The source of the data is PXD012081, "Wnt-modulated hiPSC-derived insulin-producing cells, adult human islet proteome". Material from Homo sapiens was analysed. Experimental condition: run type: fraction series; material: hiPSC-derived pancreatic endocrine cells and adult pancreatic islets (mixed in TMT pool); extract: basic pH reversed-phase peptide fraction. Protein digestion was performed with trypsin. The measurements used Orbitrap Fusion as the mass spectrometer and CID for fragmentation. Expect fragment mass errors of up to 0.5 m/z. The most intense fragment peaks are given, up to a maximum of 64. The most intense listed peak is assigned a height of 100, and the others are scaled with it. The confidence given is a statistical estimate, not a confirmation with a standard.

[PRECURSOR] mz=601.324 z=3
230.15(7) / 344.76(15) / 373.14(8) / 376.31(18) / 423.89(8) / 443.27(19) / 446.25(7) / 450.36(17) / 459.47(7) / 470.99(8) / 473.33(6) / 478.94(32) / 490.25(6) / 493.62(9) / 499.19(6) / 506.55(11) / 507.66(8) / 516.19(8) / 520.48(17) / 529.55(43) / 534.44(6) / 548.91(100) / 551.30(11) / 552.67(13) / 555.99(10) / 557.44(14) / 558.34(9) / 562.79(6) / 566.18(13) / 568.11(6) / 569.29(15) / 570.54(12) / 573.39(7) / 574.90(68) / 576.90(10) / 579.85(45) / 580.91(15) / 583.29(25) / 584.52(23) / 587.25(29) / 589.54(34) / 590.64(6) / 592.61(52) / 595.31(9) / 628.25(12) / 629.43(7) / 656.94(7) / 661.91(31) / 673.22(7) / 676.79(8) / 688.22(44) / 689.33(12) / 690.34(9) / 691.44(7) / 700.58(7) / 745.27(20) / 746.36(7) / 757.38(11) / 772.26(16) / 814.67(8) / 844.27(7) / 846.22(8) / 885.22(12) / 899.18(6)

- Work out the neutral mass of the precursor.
  Take the m/z, subtract 1.00728, multiply what remains by 3, and you get 1800.950 Da.

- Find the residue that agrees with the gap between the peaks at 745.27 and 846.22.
  Here the gap is 100.95, a match for threonine (T) with its residue mass of 101.05.

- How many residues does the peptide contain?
  A total of 15 residues.

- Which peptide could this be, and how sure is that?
  (tmt)-LQSDVLATGPTSNNR
Confidence: almost certain, 99%
Other contenders: none

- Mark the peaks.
  490.25: y4
688.22: y6
344.76: y6^2+
745.27: y7
373.14: y7^2+
846.22: y8
423.89: y8^2+
459.47: y9^2+
516.19: y10^2+
673.22: b4
772.26: b5
478.94: b7^2+
529.55: b8^2+
656.94: b11^2+
700.58: b12^2+
757.38: b13^2+
814.67: b14^2+
548.91: b9-H2O^2+
443.27: a2 or b6^2+
595.31: p-H2O^3+
689.33: y6 13C
746.36: y7 13C

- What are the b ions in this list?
  b4, b5, b7, b8, b11, b12, b13 and b14.

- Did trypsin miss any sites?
  None.

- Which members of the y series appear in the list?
  y4, y6, y7, y8, y9 and y10.

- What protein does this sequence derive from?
  DENN domain-containing protein 5B (DENND5B, Q6ZUT9), residues 658 to 672.